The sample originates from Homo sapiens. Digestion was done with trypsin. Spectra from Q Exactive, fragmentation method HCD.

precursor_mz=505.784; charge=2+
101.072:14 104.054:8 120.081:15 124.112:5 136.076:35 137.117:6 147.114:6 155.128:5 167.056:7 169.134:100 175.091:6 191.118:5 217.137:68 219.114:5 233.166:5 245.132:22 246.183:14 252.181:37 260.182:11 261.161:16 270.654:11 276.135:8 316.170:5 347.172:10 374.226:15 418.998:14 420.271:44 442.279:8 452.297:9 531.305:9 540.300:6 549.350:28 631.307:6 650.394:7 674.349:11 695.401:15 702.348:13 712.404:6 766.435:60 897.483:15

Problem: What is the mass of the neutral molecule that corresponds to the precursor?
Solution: Applying (m/z − 1.00728) × 2 yields 1009.553 Da.

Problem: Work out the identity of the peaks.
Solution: 217.137 = a2+, 766.435 = y7+, 420.271 = y4+, 252.181 = y2+, 245.132 = b2+, 695.401 = y6+, 897.483 = y8+, 120.081 = immonium F, 101.072 = immonium Q, 347.172 = int AFQ, 531.305 = y5-NH3+, 104.054 = immonium M, 276.135 = int FQ, 137.117 = y1-H2O+, 316.170 = b3+, 191.118 = int AF-CO, 219.114 = int AF, 155.128 = y1+

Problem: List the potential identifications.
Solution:
  LMAFQPAPK(+8.01) [confident]

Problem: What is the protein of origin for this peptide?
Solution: Pyrroline-5-carboxylate reductase 2 (PYCR2, Q96C36), residues 108 to 116.

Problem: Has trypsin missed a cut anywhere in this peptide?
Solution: No.

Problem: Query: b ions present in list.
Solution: b2 and b3.